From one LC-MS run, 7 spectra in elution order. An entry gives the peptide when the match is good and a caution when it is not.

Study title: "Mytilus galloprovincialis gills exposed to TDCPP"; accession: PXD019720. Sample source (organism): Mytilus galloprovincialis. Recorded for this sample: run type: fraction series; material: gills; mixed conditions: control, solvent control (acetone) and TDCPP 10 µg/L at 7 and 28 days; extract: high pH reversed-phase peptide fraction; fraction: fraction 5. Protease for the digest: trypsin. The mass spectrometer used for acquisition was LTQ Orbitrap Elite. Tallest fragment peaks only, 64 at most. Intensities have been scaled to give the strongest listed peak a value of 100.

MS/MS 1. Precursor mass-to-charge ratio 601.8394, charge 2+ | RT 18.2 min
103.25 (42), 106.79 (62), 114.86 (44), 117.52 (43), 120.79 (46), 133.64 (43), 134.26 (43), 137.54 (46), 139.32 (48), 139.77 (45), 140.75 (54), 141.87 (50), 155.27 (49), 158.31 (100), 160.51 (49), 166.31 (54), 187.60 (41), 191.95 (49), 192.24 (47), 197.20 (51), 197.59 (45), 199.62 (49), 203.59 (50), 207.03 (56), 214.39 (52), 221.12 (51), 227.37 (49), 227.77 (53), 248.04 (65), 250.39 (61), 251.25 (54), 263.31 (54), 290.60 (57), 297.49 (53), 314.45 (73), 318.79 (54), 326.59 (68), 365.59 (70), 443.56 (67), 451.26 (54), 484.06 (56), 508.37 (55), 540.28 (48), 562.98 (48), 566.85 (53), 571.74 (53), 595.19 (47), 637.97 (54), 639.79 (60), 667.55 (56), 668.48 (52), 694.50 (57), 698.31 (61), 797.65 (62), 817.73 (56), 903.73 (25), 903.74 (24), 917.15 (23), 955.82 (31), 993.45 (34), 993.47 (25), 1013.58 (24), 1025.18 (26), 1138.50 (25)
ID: no reliable match

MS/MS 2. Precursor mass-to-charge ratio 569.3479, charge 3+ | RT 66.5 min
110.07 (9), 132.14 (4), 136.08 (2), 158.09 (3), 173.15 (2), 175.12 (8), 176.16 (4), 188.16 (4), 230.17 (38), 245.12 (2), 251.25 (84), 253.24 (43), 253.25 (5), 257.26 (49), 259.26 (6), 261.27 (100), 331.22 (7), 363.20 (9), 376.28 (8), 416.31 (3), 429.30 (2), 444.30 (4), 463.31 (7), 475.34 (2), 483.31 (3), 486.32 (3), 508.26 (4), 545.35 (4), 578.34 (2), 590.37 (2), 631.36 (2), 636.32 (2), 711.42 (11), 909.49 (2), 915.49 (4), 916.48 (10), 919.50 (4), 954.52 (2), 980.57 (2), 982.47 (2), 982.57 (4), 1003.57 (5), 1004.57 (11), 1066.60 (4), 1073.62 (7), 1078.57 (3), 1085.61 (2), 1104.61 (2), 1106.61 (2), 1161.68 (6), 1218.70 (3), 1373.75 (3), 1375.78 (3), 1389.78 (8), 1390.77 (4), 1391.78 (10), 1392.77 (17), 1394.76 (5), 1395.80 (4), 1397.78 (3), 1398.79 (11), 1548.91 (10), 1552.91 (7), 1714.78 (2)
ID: [TMT6plex]-TITPEK[TMT6plex]DSK[TMT6plex], probability 80%
Fragment ions:
110.07 9 ?
132.14 4 ?
136.08 2 ?
158.09 3 ?
173.15 2 ?
175.12 8 ?
176.16 4 ?
188.16 4 ?
230.17 38 whole tag
245.12 2 ?
251.25 84 ?
253.24 43 ?
253.25 5 ?
257.26 49 ?
259.26 6 ?
261.27 100 ?
331.22 7 b1+
363.20 9 ?
376.28 8 y1+
416.31 3 a2+
429.30 2 ?
444.30 4 b2+
463.31 7 y2+
475.34 2 ?
483.31 3 ?
486.32 3 ?
508.26 4 ?
545.35 4 b3+
578.34 2 y3+
590.37 2 ?
631.36 2 ?
636.32 2 ?
711.42 11 ?
909.49 2 ?
915.49 4 ?
916.48 10 ?
919.50 4 ?
954.52 2 ?
980.57 2 ?
982.47 2 ?
982.57 4 ?
1003.57 5 ?
1004.57 11 ?
1066.60 4 ?
1073.62 7 ?
1078.57 3 ?
1085.61 2 ?
1104.61 2 ?
1106.61 2 ?
1161.68 6 y6+
1218.70 3 ?
1373.75 3 ?
1375.78 3 ?
1389.78 8 ?
1390.77 4 ?
1391.78 10 ?
1392.77 17 ?
1394.76 5 ?
1395.80 4 ?
1397.78 3 ?
1398.79 11 ?
1548.91 10 ?
1552.91 7 ?
1714.78 2 ?

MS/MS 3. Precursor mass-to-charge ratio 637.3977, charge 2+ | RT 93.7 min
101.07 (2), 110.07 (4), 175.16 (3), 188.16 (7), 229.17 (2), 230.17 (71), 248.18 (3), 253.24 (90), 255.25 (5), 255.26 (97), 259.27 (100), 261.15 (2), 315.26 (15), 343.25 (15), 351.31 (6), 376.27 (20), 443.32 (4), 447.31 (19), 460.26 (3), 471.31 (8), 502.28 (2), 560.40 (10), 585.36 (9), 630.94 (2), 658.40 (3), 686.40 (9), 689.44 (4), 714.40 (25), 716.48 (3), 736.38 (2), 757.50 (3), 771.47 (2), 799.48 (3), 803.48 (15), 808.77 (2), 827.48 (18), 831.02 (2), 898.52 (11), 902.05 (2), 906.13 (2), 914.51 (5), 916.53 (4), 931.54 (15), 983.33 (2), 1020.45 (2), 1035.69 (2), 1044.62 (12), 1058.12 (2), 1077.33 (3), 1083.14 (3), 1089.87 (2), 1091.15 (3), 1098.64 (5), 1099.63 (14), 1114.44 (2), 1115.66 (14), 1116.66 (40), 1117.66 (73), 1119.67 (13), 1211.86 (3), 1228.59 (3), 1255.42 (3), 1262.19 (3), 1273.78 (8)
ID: [TMT6plex]-LQNELAK[TMT6plex], probability 95%
Chemical formula: C51[13C]8H102N12[15N]2O16
Fragment ions:
101.07 2 imm Q
110.07 4 ?
175.16 3 ?
188.16 7 ?
229.17 2 ?
230.17 71 whole tag
248.18 3 ?
253.24 90 ?
255.25 5 ?
255.26 97 ?
259.27 100 ?
261.15 2 ?
315.26 15 a1+
343.25 15 b1+
351.31 6 ?
376.27 20 y1+
443.32 4 a2+
447.31 19 y2+
460.26 3 ?
471.31 8 b2+
502.28 2 ?
560.40 10 y3+
585.36 9 b3+
630.94 2 ?
658.40 3 ?
686.40 9 a4+
689.44 4 y4+
714.40 25 b4+
716.48 3 ?
736.38 2 ?
757.50 3 ?
771.47 2 ?
799.48 3 a5+
803.48 15 y5+
808.77 2 ?
827.48 18 b5+
831.02 2 ?
898.52 11 b6+
902.05 2 ?
906.13 2 ?
914.51 5 y6-NH3+
916.53 4 ?
931.54 15 y6+
983.33 2 ?
1020.45 2 ?
1035.69 2 ?
1044.62 12 ?
1058.12 2 ?
1077.33 3 ?
1083.14 3 ?
1089.87 2 ?
1091.15 3 ?
1098.64 5 ?
1099.63 14 ?
1114.44 2 ?
1115.66 14 ?
1116.66 40 ?
1117.66 73 ?
1119.67 13 ?
1211.86 3 ?
1228.59 3 ?
1255.42 3 ?
1262.19 3 ?
1273.78 8 parent+

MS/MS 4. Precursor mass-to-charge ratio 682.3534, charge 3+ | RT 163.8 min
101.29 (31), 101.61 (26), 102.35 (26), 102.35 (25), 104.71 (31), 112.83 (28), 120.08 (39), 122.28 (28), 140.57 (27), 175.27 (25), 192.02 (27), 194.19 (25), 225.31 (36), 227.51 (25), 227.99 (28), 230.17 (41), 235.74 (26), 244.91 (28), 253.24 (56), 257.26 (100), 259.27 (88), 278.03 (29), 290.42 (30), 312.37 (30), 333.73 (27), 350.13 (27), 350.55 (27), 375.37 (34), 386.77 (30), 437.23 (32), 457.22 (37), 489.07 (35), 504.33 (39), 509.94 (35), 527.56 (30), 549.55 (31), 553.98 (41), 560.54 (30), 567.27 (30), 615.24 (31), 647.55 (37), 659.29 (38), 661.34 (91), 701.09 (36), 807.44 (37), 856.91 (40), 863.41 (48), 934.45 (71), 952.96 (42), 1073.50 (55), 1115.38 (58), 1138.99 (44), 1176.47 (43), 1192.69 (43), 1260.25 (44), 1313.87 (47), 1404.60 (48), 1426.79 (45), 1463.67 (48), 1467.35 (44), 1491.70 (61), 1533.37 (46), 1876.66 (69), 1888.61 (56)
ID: [TMT6plex]-SNTEMAAMFESIQK[TMT6plex], probability 40%
Fragment ions:
101.29 31 ?
101.61 26 ?
102.35 26 ?
102.35 25 ?
104.71 31 ?
112.83 28 ?
120.08 39 imm F
122.28 28 ?
140.57 27 ?
175.27 25 ?
192.02 27 ?
194.19 25 ?
225.31 36 ?
227.51 25 ?
227.99 28 ?
230.17 41 whole tag
235.74 26 ?
244.91 28 ?
253.24 56 ?
257.26 100 ?
259.27 88 ?
278.03 29 ?
290.42 30 ?
312.37 30 ?
333.73 27 ?
350.13 27 ?
350.55 27 ?
375.37 34 ?
386.77 30 ?
437.23 32 ?
457.22 37 ?
489.07 35 ?
504.33 39 y2+
509.94 35 ?
527.56 30 ?
549.55 31 ?
553.98 41 ?
560.54 30 ?
567.27 30 ?
615.24 31 ?
647.55 37 ?
659.29 38 ?
661.34 91 b4+
701.09 36 ?
807.44 37 ?
856.91 40 ?
863.41 48 b6+
934.45 71 b7+
952.96 42 ?
1073.50 55 ?
1115.38 58 ?
1138.99 44 ?
1176.47 43 ?
1192.69 43 ?
1260.25 44 ?
1313.87 47 ?
1404.60 48 ?
1426.79 45 ?
1463.67 48 ?
1467.35 44 ?
1491.70 61 ?
1533.37 46 ?
1876.66 69 ?
1888.61 56 ?

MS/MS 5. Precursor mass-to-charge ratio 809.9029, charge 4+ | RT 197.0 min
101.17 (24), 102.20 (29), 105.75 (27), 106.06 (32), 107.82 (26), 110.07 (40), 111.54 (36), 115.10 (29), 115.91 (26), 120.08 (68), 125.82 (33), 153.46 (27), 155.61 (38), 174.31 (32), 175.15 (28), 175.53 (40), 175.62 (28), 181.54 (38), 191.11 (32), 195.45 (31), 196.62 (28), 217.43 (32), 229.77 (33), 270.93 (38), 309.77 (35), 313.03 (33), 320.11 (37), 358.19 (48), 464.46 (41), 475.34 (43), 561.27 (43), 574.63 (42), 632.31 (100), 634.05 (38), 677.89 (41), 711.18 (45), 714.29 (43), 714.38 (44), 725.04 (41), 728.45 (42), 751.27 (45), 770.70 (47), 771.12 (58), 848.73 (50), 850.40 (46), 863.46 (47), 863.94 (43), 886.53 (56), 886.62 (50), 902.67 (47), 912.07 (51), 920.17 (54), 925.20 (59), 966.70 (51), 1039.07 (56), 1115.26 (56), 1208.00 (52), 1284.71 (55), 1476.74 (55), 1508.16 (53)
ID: unassigned

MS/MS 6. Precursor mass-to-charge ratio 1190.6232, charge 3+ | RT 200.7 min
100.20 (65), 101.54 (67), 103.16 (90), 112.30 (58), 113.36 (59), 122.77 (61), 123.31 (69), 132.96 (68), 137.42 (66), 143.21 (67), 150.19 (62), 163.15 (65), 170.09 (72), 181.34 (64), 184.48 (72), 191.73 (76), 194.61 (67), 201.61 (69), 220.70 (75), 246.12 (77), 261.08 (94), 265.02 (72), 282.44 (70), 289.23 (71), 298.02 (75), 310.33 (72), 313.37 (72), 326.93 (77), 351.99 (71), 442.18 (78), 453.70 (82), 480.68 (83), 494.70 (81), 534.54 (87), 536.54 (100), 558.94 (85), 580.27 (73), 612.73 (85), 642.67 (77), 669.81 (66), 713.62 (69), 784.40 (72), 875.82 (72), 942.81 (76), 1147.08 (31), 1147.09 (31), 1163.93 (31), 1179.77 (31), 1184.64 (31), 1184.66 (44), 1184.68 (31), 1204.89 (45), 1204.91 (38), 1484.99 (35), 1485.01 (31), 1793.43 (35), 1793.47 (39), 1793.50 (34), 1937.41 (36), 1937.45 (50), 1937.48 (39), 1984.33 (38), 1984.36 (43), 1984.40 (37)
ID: not identified

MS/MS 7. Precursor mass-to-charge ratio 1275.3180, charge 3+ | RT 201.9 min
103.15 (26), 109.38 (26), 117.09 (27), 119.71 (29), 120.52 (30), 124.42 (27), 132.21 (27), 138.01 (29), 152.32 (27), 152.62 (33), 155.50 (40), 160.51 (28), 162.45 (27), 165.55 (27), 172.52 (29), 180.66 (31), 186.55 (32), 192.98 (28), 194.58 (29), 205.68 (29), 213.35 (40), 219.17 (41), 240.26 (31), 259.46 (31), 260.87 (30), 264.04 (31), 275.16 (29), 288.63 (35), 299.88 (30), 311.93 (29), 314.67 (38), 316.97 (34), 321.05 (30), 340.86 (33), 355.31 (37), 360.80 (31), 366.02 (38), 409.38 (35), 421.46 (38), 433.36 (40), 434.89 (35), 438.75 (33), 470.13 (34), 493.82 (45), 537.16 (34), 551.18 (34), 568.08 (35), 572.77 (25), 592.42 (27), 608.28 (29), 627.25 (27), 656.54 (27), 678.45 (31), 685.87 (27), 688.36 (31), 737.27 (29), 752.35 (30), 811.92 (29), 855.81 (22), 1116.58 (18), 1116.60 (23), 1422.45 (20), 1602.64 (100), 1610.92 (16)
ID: no reliable match